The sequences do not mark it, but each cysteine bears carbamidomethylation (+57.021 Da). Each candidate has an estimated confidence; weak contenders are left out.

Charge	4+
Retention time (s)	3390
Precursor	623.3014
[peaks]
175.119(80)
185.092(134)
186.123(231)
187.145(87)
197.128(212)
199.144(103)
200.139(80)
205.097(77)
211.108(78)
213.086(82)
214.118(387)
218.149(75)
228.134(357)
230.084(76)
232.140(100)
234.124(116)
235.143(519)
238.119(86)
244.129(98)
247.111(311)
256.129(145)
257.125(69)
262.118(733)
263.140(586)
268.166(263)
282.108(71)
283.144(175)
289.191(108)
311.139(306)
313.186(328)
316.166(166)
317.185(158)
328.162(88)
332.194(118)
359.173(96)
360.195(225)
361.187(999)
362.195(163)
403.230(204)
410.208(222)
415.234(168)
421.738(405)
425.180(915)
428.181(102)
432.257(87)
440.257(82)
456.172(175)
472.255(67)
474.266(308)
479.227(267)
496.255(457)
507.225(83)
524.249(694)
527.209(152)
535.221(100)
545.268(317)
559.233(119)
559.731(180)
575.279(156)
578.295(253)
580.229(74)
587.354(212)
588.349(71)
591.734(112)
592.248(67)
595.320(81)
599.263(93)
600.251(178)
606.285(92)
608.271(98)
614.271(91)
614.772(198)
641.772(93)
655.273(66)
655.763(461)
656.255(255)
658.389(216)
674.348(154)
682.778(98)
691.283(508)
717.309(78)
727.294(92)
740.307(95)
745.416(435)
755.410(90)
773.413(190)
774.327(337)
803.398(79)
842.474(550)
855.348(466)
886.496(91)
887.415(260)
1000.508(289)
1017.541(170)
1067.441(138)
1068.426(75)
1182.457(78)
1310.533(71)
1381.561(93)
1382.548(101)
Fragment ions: 218.149 y2; 332.194 y3; 403.230 y4; 474.266 y5; 587.354 y6; 658.389 y7; 745.416 y8; 842.474 y9; 421.738 y9²⁺; 580.229 b5; 727.294 b6; 855.348 b7; 428.181 b7²⁺; 1067.441 b9; 1182.457 b10; 591.734 b10²⁺; 1310.533 b11; 655.763 b11²⁺; 1381.561 b12; 691.283 b12²⁺; 200.139 y2-H2O; 213.086 b4-H2O²⁺; 682.778 b12-NH3²⁺; 238.119 APS-H2O internal; 256.129 APS internal; 257.125 AAN internal; 268.166 APV internal; 328.162 AANA internal; 456.172 QPDN(+0.98) internal; 527.209 PDN(+0.98)QA internal
Candidates, best first:
1. MSHSHFQPDN(+0.98)QAPVAPSAIAANAK (highly likely, 95%)
Chemical formula: C107H164N32O35S
Precursor error: +0.3 ppm
Share of listed intensity explained: 29%
Bond coverage: 15 of 23
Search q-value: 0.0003
Taxon: Cupriavidus metallidurans
Precursor neutral mass: 2489.176 Da
Stretches of unproven order: M1-H5, P8-D9, P13-A15, A23-K24

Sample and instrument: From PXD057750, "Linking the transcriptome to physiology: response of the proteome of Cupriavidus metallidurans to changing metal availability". Sample source (organism): Cupriavidus metallidurans CH34. Conditions of this sample: medium: Tris-buffered mineral salt medium with sodium gluconate. Protein cleavage by trypsin. Instrument and fragmentation method: Orbitrap Exploris 480, HCD.